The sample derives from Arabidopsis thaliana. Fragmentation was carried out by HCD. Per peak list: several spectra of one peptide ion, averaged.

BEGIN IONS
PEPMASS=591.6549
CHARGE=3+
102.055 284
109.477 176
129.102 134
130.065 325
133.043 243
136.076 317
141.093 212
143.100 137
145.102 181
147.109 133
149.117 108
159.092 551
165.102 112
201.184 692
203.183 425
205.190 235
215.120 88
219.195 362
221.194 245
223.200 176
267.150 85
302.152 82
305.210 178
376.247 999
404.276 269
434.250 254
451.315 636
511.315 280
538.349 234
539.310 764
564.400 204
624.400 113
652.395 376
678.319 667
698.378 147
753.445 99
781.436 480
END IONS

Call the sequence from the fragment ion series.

The precursor ion at m/z 591.6549 carries charge 3+, so its neutral mass is 1771.943 Da.

y ladder, starting at 19.018 for water plus a proton, read from the C-terminus:
y1 451.315: +432.297 = K(+304.21)
y2 538.349: +87.034 = S
y ion 698.378: +160.029 = possibly C + G (order not shown)
Subtract the last y ion from the whole peptide (MH+): 1074.57 = residues left unassigned

b-ion ladder, read starting at the N-terminus, from a single proton (1.007):
b1 376.247: +375.240 = A with the terminal +304.21
b2 539.310: +163.063 = Y
b3 652.395: +113.085 = L/I
b4 781.436: +129.041 = E

The complement of y 698.378 lies 294.14 from b 781.436: maybe F + F

Result: [iTRAQ8plex]-AYLE[gap 294.14][gap 160.029]SK[iTRAQ8plex], incomplete where a mass is shown. Each L may be isoleucine.

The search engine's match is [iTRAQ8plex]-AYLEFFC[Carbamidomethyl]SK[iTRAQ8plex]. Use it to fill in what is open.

- FF: calculated 294.137, observed 294.14
- C[Carbamidomethyl]: calculated 160.031, observed 160.029
Whole peptide: calculated 1771.943 Da, measured 1771.943.

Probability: 99%
Ions assigned: 451.315 [y1]; 538.349 [y2]; 698.378 [y3]; 376.247 [b1]; 539.310 [b2]; 652.395 [b3]; 781.436 [b4]; 511.315 [a2]; 624.400 [a3]; 753.445 [a4]; 102.055 [E immonium]; 133.043 [C(cam) immonium]; 136.076 [Y immonium]; 305.210 [tag ion]